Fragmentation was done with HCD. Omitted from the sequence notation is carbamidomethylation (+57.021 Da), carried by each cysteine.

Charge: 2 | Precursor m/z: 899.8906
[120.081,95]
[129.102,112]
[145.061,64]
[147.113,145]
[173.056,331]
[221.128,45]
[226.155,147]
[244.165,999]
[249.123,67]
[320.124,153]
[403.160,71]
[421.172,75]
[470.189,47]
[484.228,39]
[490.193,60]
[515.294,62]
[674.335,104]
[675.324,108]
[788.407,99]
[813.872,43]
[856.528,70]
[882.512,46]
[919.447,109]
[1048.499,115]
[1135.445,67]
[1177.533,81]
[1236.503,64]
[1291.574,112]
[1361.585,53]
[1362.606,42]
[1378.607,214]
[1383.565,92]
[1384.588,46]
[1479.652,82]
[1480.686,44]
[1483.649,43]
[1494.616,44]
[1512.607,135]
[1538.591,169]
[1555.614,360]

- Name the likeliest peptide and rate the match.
  1. (+43.01)-EFTSNEEMLCRDPK, probability 0.99

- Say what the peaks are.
  - 147.113: y1
- 244.165: y2
- 515.294: y4
- 675.324: y5
- 788.407: y6
- 919.447: y7
- 1048.499: y8
- 1177.533: y9
- 1291.574: y10
- 1378.607: y11
- 1479.652: y12
- 813.872: y13^2
- 173.056: b1
- 320.124: b2
- 421.172: b3
- 1555.614: b12
- 129.102: y1-H2O
- 226.155: y2-H2O
- 1361.585: y11-NH3
- 403.160: b3-H2O
- 490.193: b4-H2O
- 1538.591: b12-NH3
- 145.061: a1
- 221.128: internal FT-CO
- 249.123: internal FT
- 120.081: Imm-F

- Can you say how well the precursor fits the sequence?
  Error +0.3 ppm vs. calculated m/z 899.8904.

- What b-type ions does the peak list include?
  b1, b2, b3 and b12.

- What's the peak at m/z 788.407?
  mz=788.407; ion=y6; description=the last 6 residues (LCRDPK), charge 1+

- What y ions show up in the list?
  y1, y2, y4, y5, y6, y7, y8, y9, y10, y11, y12 and y13.